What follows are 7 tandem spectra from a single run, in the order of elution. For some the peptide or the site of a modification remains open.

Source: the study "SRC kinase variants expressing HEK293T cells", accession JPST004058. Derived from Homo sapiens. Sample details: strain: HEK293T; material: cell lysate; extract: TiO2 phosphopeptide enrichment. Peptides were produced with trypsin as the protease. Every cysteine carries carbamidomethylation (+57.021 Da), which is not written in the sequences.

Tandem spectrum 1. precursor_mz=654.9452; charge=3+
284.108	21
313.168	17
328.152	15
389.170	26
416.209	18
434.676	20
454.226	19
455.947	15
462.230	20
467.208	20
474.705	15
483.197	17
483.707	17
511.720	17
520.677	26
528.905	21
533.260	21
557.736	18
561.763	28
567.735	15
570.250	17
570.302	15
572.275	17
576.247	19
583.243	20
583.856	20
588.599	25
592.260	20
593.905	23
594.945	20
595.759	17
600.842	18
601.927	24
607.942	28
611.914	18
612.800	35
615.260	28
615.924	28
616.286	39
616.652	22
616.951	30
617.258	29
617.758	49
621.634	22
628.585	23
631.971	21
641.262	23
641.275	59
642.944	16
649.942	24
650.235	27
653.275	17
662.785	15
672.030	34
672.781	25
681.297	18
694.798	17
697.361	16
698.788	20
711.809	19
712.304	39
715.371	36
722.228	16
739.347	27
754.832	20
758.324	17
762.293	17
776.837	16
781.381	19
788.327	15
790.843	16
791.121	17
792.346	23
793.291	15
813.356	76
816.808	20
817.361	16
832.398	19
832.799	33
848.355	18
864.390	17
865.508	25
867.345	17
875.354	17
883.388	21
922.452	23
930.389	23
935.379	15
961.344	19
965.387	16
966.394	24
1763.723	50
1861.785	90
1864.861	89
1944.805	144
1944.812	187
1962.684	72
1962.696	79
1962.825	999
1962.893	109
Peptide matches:
* TPASKS[+79.9663]PSEGQTATTS[+79.9663]PR | toss-up
* T[+79.9663]PASKSPSEGQTATTS[+79.9663]PR | long shot
* TPASKS[+79.9663]PSEGQTATT[+79.9663]SPR | long shot
* TPASKSPS[+79.9663]EGQTATTS[+79.9663]PR | long shot
Labelled peaks (first sequence): 641.262 [y5]; 712.304 [y6]; 813.356 [y7]; 1861.785 [y17]; 965.387 [b9]; 483.197 [b9²⁺]; 511.720 [b10²⁺]; 715.371 [y7-H3PO4]; 754.832 [y14-H3PO4²⁺]; 617.258 [b12-H2O²⁺]; 617.758 [b12-NH3²⁺]; 612.800 [b13-H3PO4²⁺]; 653.275 [b13-NH3²⁺]; 1962.825 [precursor]

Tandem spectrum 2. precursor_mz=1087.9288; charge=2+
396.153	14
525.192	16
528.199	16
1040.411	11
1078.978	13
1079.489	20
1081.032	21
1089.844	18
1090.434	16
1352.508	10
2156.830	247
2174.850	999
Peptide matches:
* EHEEPTTSEMAEETYS[+79.9663]PK | long shot
* EHEEPTTSEMAEETY[+79.9663]SPK | long shot
* EHEEPTTSEMAEET[+79.9663]YSPK | long shot
Labelled peaks (first sequence): 396.153 [b3]; 525.192 [b4]; 1040.411 [b9]; 2174.850 [precursor]

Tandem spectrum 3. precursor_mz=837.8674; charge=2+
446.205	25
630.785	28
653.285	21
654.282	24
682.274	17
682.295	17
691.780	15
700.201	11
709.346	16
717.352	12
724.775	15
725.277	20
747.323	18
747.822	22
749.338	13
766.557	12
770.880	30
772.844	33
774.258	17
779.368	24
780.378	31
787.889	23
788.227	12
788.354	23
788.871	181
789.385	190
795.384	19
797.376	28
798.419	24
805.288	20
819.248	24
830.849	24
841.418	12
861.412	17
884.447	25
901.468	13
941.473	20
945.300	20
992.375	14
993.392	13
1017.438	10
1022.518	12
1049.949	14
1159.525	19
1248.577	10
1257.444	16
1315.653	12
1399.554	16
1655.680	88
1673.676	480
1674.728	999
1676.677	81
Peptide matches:
* RASSDLSIAS[+79.9663]SEEDK | long shot
* RASSDLSIASS[+79.9663]EEDK | long shot
Labelled peaks (first sequence): 774.258 [y6]; 717.352 [b7]; 901.468 [b9]; 747.323 [y7-H3PO4]; 884.447 [b9-NH3]; 788.871 [precursor-H3PO4²⁺]; 1674.728 [precursor]

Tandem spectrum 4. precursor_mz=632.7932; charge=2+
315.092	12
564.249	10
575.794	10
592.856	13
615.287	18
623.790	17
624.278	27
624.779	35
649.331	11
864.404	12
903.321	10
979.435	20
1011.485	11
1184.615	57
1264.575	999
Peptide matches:
* REDYLY[+79.9663]AVR | likely
* REDY[+79.9663]LYAVR | long shot
Labelled peaks (first sequence): 864.404 [y6]; 979.435 [y7]; 564.249 [b4]; 903.321 [b6-NH3]; 623.790 [precursor-H2O²⁺]; 624.278 [precursor-NH3²⁺]; 1264.575 [precursor]; 624.779 [precursor-NH3²⁺ iso1]

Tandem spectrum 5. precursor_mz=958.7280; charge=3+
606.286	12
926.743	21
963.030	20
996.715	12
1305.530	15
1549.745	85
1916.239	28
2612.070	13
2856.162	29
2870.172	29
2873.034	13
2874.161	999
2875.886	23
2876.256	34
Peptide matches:
* TYS[+79.9663]DTDSCSDIPLEDPDRPVHCSK | long shot
* TYSDTDSCS[+79.9663]DIPLEDPDRPVHCSK | long shot
* TYSDTDS[+79.9663]CSDIPLEDPDRPVHCSK | long shot
* TY[+79.9663]SDTDSCSDIPLEDPDRPVHCSK | long shot
Labelled peaks (first sequence): 1549.745 [y13]; 1305.530 [y22²⁺]; 2874.161 [precursor]

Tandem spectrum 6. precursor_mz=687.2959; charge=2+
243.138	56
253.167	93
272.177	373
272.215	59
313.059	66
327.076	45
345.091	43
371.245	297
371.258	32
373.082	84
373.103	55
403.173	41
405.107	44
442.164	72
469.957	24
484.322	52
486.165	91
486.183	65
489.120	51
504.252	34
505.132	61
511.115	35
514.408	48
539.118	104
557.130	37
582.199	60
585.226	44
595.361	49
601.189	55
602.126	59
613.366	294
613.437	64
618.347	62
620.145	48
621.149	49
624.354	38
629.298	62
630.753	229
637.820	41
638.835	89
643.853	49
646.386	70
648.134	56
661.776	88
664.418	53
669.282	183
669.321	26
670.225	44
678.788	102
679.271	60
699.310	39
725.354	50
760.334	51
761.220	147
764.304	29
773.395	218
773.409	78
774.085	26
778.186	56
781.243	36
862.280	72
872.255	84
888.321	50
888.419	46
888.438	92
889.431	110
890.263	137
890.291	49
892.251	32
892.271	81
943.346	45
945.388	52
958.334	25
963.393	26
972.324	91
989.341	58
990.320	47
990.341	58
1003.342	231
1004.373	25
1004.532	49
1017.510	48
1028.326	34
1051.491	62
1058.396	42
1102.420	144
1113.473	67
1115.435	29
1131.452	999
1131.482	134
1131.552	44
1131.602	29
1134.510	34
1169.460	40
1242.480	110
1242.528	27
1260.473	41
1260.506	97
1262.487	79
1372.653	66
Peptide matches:
* IEY[+79.9663]DCELVPR | near certain
Calculated monoisotopic mass: 1372.5734 Da; Cleavages seen: 8 of 9; Stretches of unproven order: P9-R10
Labelled peaks: 272.177 [y2]; 371.245 [y3]; 484.322 [y4]; 613.366 [y5]; 773.395 [y6]; 888.419 [y7]; 1131.452 [y8]; 1260.506 [y9]; 630.753 [y9²⁺]; 243.138 [b2]; 486.165 [b3]; 601.189 [b4]; 761.220 [b5]; 890.263 [b6]; 1003.342 [b7]; 1102.420 [b8]; 595.361 [y5-H2O]; 1242.480 [y9-H2O]; 872.255 [b6-H2O]; 678.788 [precursor-NH3²⁺]; 405.107 [internal DCE]; 648.134 [internal EY[+79.9663]DC]

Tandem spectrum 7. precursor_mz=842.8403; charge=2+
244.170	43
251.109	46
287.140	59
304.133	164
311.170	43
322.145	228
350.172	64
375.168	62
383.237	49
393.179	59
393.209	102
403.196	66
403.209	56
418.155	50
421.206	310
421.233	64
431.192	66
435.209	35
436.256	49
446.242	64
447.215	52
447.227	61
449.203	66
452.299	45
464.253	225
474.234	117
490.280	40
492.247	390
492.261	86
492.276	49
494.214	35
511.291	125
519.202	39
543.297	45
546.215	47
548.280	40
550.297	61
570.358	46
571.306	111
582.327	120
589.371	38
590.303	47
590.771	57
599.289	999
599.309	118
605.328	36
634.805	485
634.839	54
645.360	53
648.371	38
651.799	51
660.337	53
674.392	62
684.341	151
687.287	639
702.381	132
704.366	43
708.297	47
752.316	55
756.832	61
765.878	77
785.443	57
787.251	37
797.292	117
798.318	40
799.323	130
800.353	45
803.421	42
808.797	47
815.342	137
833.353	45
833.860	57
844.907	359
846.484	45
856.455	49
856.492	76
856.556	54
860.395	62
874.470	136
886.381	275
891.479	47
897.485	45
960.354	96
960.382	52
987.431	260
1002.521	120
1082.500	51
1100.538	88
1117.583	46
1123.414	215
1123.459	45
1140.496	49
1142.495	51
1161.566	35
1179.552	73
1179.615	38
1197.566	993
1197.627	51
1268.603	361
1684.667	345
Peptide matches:
* SQAFQYYYESY[+79.9663]R | likely
* SQAFQYYY[+79.9663]ESYR | long shot
* SQAFQYYYES[+79.9663]YR | long shot
Labelled peaks (first sequence): 418.155 [y2]; 797.292 [y5]; 960.354 [y6]; 1123.414 [y7]; 799.323 [y11²⁺]; 287.140 [b3]; 708.297 [b6-NH3]; 1684.667 [precursor]